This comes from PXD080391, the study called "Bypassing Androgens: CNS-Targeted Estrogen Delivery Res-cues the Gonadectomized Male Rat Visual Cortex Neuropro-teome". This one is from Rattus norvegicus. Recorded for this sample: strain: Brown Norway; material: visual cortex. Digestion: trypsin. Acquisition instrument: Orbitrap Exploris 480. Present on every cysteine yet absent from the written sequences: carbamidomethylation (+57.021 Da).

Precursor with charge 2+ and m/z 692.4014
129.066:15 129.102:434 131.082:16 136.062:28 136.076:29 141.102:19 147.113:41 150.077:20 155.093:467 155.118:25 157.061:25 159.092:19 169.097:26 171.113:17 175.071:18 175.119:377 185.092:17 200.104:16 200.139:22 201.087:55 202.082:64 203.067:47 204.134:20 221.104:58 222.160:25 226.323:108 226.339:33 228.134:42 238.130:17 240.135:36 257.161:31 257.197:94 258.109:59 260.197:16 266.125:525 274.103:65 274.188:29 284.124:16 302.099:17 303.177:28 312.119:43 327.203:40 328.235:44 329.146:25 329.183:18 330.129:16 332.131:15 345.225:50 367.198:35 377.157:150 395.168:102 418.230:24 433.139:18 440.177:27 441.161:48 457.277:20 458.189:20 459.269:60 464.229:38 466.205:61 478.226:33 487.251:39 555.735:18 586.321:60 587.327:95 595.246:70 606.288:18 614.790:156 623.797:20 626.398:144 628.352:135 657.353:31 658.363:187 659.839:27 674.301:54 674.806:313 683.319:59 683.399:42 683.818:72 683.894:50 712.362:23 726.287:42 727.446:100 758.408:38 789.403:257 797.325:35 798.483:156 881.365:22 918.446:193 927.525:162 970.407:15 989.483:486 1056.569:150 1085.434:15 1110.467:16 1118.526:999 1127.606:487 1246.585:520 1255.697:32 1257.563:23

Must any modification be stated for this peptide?
No, none.

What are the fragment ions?
175.119  y1 +R
626.398  y6
727.446  y7 +T
798.483  y8 +A
927.525  y9 +E
1056.569  y10 +E
1127.606  y11 +A
1255.697  y12 +K
628.352  y12++
257.197  b2 +KK
328.235  b3 +A
457.277  b4 +E
586.321  b5 +E
657.353  b6 +A
329.183  b6++
758.408  b7 +T
683.399  prec-H2O++
683.894  prec-NH3++
312.119  internal AEE-H2O
330.129  internal AEE

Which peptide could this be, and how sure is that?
{"KKAEEATPVAALR": "99%"}
Probable second peptide in the scan: HQEAEMAQNAVR (2+), giving b2 266.125, y2 274.188, y3 345.225, b3 395.168, y4 459.269, b4 466.205, y5 587.327, b5 595.246, y6 658.363, b6 726.287, y7 789.403, b7 797.325, y8 918.446, y9 989.483, b10 1110.467, y10 1118.526, y11 1246.585